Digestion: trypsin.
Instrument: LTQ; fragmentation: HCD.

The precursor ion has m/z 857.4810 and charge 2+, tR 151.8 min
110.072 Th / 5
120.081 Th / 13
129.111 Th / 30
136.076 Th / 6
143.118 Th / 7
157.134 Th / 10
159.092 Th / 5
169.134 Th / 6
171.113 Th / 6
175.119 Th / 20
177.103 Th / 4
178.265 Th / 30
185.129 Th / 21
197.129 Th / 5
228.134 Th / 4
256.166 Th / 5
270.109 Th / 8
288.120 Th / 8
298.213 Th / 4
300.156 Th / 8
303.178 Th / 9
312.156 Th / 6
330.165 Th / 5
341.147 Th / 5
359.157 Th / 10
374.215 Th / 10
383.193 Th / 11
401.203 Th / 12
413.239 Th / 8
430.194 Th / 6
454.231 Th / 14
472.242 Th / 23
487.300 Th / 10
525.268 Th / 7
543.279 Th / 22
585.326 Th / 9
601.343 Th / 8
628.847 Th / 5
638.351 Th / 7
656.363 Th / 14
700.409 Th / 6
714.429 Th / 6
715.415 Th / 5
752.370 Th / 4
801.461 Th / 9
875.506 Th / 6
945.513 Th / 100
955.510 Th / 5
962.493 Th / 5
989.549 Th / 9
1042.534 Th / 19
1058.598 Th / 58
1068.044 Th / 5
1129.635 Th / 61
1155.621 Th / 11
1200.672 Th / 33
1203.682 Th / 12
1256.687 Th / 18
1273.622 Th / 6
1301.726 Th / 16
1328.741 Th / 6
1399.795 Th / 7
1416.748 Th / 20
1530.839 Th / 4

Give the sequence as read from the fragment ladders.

Precursor neutral mass is 1712.947 Da (m/z 857.4810, charge state 2+).

y ions read from the C-terminal end; the starting point is water plus a proton (19.018):
y1 175.119: +156.101 = R
y ion 303.178: +128.059 = maybe Q, or A + G; order not shown
y ion 374.215: +71.037 = A
y ion 487.300: +113.085 = L/I
y ion 601.343: +114.043 = N
y ion 714.429: +113.086 = L/I
y ion 801.461: +87.032 = S
y ion 945.513: +144.052 = maybe G + S; order not shown
y ion 1058.598: +113.085 = L/I
y ion 1129.635: +71.037 = A
y ion 1200.672: +71.037 = A
y ion 1301.726: +101.054 = T
y ion 1416.748: +115.022 = D
Mass difference, last y ion to MH+: 297.21 = an unread stretch

b ladder, read from the N-terminal end, beginning with a proton (1.007):
b2 185.129: +184.122 = maybe A + L/I; order not shown
b3 298.213: +113.084 = L/I
b4 413.239: +115.026 = D
b6 585.326: +172.087 = maybe A + T; order not shown
b7 656.363: +71.037 = A

Reading, N- to C-terminus: [184.122]LDTAAL[144.052]SLNLA[128.059]R (unresolved stretches are given as masses). I and L are not distinguished.

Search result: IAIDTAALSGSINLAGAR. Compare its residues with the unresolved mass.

The gap of 184.122 is IA, calculated 184.121.
The gap of 144.052 is SG, calculated 144.053.
The gap of 128.059 is GA, calculated 128.059.
The peptide's calculated mass is 1712.942 Da.

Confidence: 99%
Peak annotations:
157.134: a2
175.119: y1
185.129: b2
228.134: int(IN)
256.166: int(AAL)
270.109: int(DTA-H2O)
288.120: int(DTA)
298.213: b3
300.156: int(AID)
303.178: y3
312.156: int(IDT-H2O)
330.165: int(IDT)
359.157: int(DTAA)
374.215: y4
401.203: int(AIDT)
413.239: b4
487.300: y5
585.326: b6
601.343: y6
638.351: b7-H2O
656.363: b7
714.429: y7
801.461: y8
945.513: y10
1058.598: y11
1129.635: y12
1200.672: y13
1301.726: y14
1416.748: y15